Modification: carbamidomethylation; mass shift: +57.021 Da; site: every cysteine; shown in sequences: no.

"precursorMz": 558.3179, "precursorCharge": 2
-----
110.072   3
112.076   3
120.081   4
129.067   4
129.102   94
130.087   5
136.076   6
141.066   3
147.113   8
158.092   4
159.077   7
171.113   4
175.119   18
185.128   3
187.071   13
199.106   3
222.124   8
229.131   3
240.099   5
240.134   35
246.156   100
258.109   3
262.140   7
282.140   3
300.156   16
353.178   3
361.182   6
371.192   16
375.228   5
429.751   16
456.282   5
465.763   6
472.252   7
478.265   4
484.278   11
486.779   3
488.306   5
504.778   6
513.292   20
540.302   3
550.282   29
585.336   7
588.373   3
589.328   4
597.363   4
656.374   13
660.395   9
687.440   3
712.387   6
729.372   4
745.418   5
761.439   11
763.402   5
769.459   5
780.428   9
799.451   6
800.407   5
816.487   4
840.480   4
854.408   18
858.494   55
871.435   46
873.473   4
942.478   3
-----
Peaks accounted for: 129.10: y1-H2O | 130.09: y1-NH3 | 147.11: y1 | 240.10: b2-H2O | 258.11: b2 | 353.18: b3-H2O | 371.19: b3 | 456.28: a4 | 484.28: b4 | 712.39: b6 | 840.48: b7
Putative IDs: {"(ac)-QSIIDLKEK": "40%", "anything else": "60%"}

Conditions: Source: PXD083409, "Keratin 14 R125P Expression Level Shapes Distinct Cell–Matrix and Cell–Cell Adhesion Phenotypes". Organism of origin: Homo sapiens. Peptides were produced with trypsin as the protease. MS/MS acquired on Q Exactive HF.